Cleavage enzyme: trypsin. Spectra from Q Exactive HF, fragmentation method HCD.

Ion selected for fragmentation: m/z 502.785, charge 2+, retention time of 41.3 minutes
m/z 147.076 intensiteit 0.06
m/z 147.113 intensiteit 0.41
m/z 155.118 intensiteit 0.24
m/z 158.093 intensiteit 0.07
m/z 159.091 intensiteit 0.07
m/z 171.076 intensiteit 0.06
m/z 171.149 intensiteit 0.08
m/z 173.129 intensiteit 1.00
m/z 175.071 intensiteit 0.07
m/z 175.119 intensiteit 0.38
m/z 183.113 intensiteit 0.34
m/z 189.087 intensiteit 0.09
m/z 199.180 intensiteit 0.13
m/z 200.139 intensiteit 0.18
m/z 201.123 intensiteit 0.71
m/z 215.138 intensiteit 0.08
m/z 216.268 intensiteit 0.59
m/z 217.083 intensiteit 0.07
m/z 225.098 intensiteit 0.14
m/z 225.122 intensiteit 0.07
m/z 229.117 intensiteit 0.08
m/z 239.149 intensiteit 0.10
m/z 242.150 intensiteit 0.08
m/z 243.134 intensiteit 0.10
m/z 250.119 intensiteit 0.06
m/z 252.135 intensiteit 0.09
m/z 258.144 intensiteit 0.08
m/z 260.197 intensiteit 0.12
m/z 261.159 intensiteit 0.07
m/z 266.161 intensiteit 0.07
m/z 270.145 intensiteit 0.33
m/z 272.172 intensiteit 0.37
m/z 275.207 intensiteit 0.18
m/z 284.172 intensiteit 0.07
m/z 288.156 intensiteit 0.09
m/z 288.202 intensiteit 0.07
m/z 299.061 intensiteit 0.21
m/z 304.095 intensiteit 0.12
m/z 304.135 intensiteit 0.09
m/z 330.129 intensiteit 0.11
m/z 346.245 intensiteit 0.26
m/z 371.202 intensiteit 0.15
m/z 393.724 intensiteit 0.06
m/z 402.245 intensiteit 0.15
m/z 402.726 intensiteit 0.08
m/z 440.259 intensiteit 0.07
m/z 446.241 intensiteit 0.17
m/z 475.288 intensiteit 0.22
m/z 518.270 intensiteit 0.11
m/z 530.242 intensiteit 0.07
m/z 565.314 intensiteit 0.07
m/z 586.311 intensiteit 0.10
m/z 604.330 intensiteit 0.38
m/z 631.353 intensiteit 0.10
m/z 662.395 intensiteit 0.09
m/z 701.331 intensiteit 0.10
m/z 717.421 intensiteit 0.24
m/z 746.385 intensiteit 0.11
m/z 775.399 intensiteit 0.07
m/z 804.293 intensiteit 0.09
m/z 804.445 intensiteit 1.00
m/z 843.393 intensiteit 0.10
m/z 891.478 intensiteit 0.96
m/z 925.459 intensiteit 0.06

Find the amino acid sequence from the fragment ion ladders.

The neutral mass calculated from the precursor m/z 502.785 and charge 2+ is 1003.555 Da.

y series read C-terminus first; origin at water plus a proton (19.018):
y1 147.113: +128.095 = K
y2 275.207: +128.094 = K
y3 346.245: +71.038 = A
y4 475.288: +129.043 = E
y5 604.330: +129.042 = E
y6 717.421: +113.091 = L/I
y7 804.445: +87.024 = S
y8 891.478: +87.033 = S
Mass difference, last y ion to MH+: 113.08 = L/I

The b series goes from the N-terminus, and its starting value is a proton (1.007):
b2 201.123: +200.116 = a mass that would fit L/I + S, or T + V
b3 288.156: +87.033 = S

Result: LSSLEEAKK, 1003.555 Da (calculated). These steps cannot tell L from I.

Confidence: high, 99%
Explained peaks:
147.076,int SS-CO
147.113,y1+
173.129,a2+
175.071,int SS
183.113,b2-H2O+
200.139,int AK
201.123,b2+
215.138,int LE-CO
225.122,int LE-H2O
243.134,int LE
270.145,b3-H2O+
275.207,y2+
288.156,b3+
330.129,int EEA
346.245,y3+
393.724,y7-H2O++
402.726,y7++
446.241,y8++
475.288,y4+
604.330,y5+
717.421,y6+
804.445,y7+
891.478,y8+